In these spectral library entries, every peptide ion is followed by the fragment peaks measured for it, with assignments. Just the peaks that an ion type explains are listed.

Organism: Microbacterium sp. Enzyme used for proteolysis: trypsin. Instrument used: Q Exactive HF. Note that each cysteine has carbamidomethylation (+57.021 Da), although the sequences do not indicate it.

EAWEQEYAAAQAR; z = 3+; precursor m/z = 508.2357
115.087 : 92 <internal-AA-CO>
136.076 : 999 <Y immonium>
143.082 : 84 <internal-AA>
158.092 : 37 <y1-NH3>
159.092 : 360 <W immonium>
173.092 : 50 <a2>
175.119 : 181 <y1>
183.076 : 45 <b2-H2O>
200.103 : 44 <internal-AQ>
201.087 : 17 <b2>
229.129 : 38 <y2-NH3>
246.156 : 87 <y2>
271.140 : 17 <internal-AAQ>
316.128 : 66 <internal-WE>
357.187 : 35 <y3-NH3>
369.151 : 113 <b3-H2O>
374.214 : 147 <y3>
428.226 : 17 <y4-NH3>
444.191 : 36 <internal-WEQ>
445.252 : 317 <y4>
498.197 : 49 <b4-H2O>
516.211 : 30 <b4>
516.288 : 516 <y5>
573.234 : 16 <internal-WEQE>
587.326 : 402 <y6>
644.271 : 34 <b5>
750.390 : 108 <y7>
755.299 : 53 <b6-H2O>
773.308 : 75 <b6>
Confidence: confident, 99%

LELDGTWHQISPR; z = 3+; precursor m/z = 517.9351
110.071 : 338 <H immonium>
112.087 : 19 <R-NH3 immonium>
145.061 : 115 <internal-DG-CO>
159.078 : 24 <internal-GT>
159.091 : 244 <W immonium>
173.056 : 131 <internal-DG>
175.119 : 136 <y1>
183.112 : 33 <internal-IS-H2O>
201.123 : 74 <internal-IS>
215.139 : 999 <a2>
225.123 : 22 <b2-H2O>
229.118 : 97 <internal-LD>
243.134 : 461 <b2>
255.144 : 99 <y2-NH3>
256.091 : 25 <internal-DGT-H2O>
266.122 : 45 <internal-HQ>
272.171 : 146 <y2>
274.103 : 26 <internal-DGT>
286.141 : 22 <internal-LDG>
324.144 : 31 <internal-WH>
359.204 : 282 <y3>
387.189 : 19 <internal-LDGT>
472.287 : 220 <y4>
583.323 : 25 <y5-NH3>
600.345 : 360 <y5>
737.405 : 341 <y6>
923.481 : 136 <y7>
1081.551 : 35 <y9>
Confidence: confident, 99%

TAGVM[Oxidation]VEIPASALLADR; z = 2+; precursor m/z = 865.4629
129.103 : 240 <internal-GV-CO>
145.097 : 40 <a2>
157.097 : 44 <internal-GV>
173.091 : 118 <b2>
175.120 : 254 <y1>
230.114 : 257 <b3>
247.110 : 124 <internal-VM[Oxidation]>
301.187 : 124 <a4>
304.131 : 124 <internal-GVM[Oxidation]>
329.183 : 68 <b4>
376.155 : 70 <internal-M[Oxidation]VE>
458.206 : 52 <b5-H2O>
476.218 : 67 <b5>
913.510 : 999 <y9>
1026.595 : 283 <y10>
1155.637 : 410 <y11>
1254.712 : 330 <y12>
1401.743 : 148 <y13>
Confidence: confident, 99%

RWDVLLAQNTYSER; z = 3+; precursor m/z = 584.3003
136.076 : 192 <Y immonium>
175.119 : 333 <y1>
185.164 : 92 <internal-VL-CO>
200.103 : 84 <internal-AQ>
213.159 : 61 <internal-VL>
216.098 : 91 <internal-NT>
391.193 : 205 <y3>
458.214 : 235 <b3>
554.257 : 328 <y4>
557.282 : 442 <b4>
642.369 : 121 <a5>
655.304 : 243 <y5>
670.367 : 999 <b5>
755.456 : 100 <a6>
769.350 : 505 <y6>
783.450 : 455 <b6>
826.495 : 110 <a7>
854.487 : 315 <b7>
880.383 : 241 <y7-NH3>
897.407 : 297 <y7>
968.440 : 123 <y8>
982.542 : 91 <b8>
Confidence: confident, 99%

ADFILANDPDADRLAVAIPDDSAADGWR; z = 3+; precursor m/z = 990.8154
213.087 : 31 <internal-DP>
227.175 : 26 <internal-IL>
233.165 : 97 <internal-FI-CO>
261.161 : 94 <internal-FI>
263.103 : 70 <internal-DF>
306.145 : 32 <a3>
334.140 : 585 <b3>
374.247 : 23 <internal-FIL>
376.188 : 70 <internal-DFI>
414.199 : 16 <internal-LAND>
418.220 : 522 <y3>
447.224 : 279 <b4>
489.271 : 26 <internal-DFIL>
532.315 : 62 <a5>
533.246 : 19 <y4>
560.308 : 115 <b5>
604.284 : 28 <y5>
631.348 : 72 <b6>
762.354 : 219 <y7>
877.385 : 172 <y8>
1056.009 : 53 <y20 2+>
1089.462 : 999 <y10>
1170.554 : 22 <y22 2+>
1202.539 : 74 <y11>
1273.583 : 116 <y12>
1372.642 : 21 <y13>
Confidence: confident, 99%